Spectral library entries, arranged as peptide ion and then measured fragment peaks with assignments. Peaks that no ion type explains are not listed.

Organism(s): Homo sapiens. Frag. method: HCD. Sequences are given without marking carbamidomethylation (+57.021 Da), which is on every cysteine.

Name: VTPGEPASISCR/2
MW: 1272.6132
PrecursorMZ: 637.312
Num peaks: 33
102.055 25 imm. E
127.086 47 int(PG-CO)
141.102 21 int(PA-CO)
155.081 298 int(PG)
169.097 26 int(PA)
173.128 150 a2
175.118 116 y1
183.112 12 b2-H2O
201.123 123 b2
256.128 122 int(TPG)
266.114 12 int(PGE-H2O)
284.123 642 int(PGE)
335.149 21 y2
381.178 21 int(PGEP)
385.169 25 int(TPGE)
395.696 190 y7++
422.180 100 y3
452.209 21 int(PGEPA)
466.230 19 b5-H2O
528.250 62 y10-H2O++
535.264 53 y4
537.254 744 y10++
587.776 41 y11++
622.296 103 y5
628.301 25 parent-H2O++
634.320 15 b7-H2O
693.332 87 y6
772.379 15 y7-H2O
773.359 17 y7-NH3
790.385 999 y7
919.429 70 y8
976.445 214 y9
1073.500 228 y10
Posterior probability: 0.99

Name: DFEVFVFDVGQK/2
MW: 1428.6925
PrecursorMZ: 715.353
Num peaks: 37
101.072 82 imm. Q
102.056 126 imm. E
120.081 690 imm. F
129.103 423 y1-H2O
130.087 125 y1-NH3
147.113 151 y1
157.098 47 int(VG)
186.088 64 int(GQ)
201.124 189 int(EV-CO)
219.149 143 int(VF-CO)
229.118 98 int(EV)
235.108 999 a2
245.093 54 b2-H2O
247.144 111 int(VF)
249.123 38 int(FE-CO)
257.161 48 y2-H2O
258.145 87 y2-NH3
263.103 544 b2
275.171 20 y2
277.117 85 int(FE)
285.157 20 int(VGQ)
315.166 65 y3-NH3
332.193 233 y3
346.212 22 int(VFV)
358.174 21 int(FEV-H2O)
362.171 110 int(VFD)
376.186 42 int(FEV)
392.145 331 b3
431.261 230 y4
491.213 39 b4
509.242 63 int(FVFD)
546.291 97 y5
693.356 194 y6
792.423 110 y7
939.491 161 y8
1038.556 40 y9
1167.596 22 y10
Posterior probability: 0.99

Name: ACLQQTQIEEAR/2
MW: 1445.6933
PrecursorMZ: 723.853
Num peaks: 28
101.071 100 imm. Q
133.043 72 imm. C(cam)
175.118 299 y1
204.080 188 a2
212.104 32 int(QT-H2O)
230.113 66 int(QT)
232.074 999 b2
242.149 192 int(LQ)
246.127 111 int(CL-CO)
246.155 260 y2
274.120 41 int(CL)
345.158 259 b3
375.197 148 y3
402.179 72 int(CLQ)
415.206 89 y7-NH3++
473.217 94 b4
504.239 264 y4
542.773 134 y9-H2O++
617.323 338 y5
728.352 65 y6-NH3
745.379 274 y6
846.429 650 y7
956.469 126 y8-H2O
957.463 164 y8-NH3
974.487 763 y8
1102.548 405 y9
1198.599 34 y10-NH3
1215.630 344 y10
Posterior probability: 0.99

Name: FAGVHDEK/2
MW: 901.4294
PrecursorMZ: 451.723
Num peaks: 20
110.072 101 imm. H
120.081 999 imm. F
129.103 144 y1-H2O
130.087 84 y1-NH3
147.113 123 y1
191.118 434 a2
219.113 170 b2
253.094 204 int(HD)
258.146 274 y2-H2O
276.158 290 y2
294.157 80 int(GVH)
342.670 45 y6++
378.189 78 y7++
391.183 83 y3
409.184 106 int(GVHD)
510.233 26 y4-H2O
528.244 234 y4
627.297 114 b6
684.332 504 y6
755.369 326 y7
Posterior probability: 0.99